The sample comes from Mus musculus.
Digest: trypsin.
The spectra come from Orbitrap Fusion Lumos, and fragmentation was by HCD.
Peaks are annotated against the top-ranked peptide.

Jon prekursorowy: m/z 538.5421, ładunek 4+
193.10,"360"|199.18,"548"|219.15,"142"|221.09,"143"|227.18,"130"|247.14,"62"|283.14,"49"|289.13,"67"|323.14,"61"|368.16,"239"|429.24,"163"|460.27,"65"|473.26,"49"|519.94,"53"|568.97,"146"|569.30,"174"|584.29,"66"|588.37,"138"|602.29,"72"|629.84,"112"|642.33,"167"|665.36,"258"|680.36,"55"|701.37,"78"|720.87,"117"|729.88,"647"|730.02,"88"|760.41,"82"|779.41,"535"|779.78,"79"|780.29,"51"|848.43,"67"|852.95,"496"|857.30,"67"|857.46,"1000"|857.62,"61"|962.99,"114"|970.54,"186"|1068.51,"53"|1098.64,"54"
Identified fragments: y3 = 460.27, y4 = 588.37, y6 = 760.41, y7 = 857.46, y7(2+) = 429.24, y8 = 970.54, y9 = 1098.64, y10(2+) = 629.84, y11(2+) = 665.36, y12(2+) = 729.88, y13(2+) = 779.41, y13(3+) = 519.94, y14(2+) = 852.95, y14(3+) = 568.97, y16(2+) = 962.99, y16(3+) = 642.33, b2 = 227.18, y12-18(2+) = 720.87, a2 = 199.18, internal GY-28 = 193.10, internal FV-28 = 219.15, internal GY = 221.09, internal FV = 247.14, internal C[+57.0215]K = 289.13, internal GYF = 368.16, internal AC[+57.0215]KL = 473.26, internal PGDKW = 584.29, y14(3+) M+1 = 569.30
Best match: IIGYFVEAC[+57.0215]KLPGDKWVR (confidence 0.99)
PTMs: carbamidomethylation on C9; Mass error: +2.1 ppm; Explained intensity: 89%; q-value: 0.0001; From protein: Titin (Ttn, A2ASS6); Neutral mass: 2150.139 Da; Residues whose order the peaks leave open: G3-Y4, G13-D14, W16-R18